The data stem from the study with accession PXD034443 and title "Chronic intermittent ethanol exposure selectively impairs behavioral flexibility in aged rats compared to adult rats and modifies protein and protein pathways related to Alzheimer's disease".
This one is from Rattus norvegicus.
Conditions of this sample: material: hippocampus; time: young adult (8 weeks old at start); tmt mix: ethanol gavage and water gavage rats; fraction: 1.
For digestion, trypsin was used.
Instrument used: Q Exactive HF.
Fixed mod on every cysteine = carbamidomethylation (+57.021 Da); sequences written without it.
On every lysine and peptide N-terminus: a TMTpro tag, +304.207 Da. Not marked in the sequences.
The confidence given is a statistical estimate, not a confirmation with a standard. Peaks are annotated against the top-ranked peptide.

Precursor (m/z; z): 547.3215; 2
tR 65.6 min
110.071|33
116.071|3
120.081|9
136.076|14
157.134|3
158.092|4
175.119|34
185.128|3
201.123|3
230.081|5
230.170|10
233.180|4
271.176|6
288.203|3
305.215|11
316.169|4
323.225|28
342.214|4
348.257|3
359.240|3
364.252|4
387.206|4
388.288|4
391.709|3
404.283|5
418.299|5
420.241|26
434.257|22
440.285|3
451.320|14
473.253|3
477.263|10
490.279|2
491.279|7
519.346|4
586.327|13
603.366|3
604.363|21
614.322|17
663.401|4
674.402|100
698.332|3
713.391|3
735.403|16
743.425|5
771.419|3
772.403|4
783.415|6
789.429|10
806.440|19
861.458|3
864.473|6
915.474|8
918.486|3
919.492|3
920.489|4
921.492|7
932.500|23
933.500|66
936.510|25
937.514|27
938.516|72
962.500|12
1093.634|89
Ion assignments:
- y1, 175.119
- y2, 288.203
- y3, 359.240
- y4, 490.279
- y5, 603.366
- y6, 674.402
- b1, 420.241
- b2, 491.279
- b3, 604.363
- b4, 735.403
- b5, 806.440
- y1-NH3, 158.092
- y2-NH3, 271.176
- y3-NH3, 342.214
- y4-NH3, 473.253
- p, 1093.634
- internal AIM, 316.169
- internal AIMA, 387.206
- cleaved tag, 305.215
Match: N(+0.98)AIMAIR
P(correct): 95%
Mods: deamidation on N1; Calculated mass: 1092.6286 Da; Share of listed intensity explained: 41%; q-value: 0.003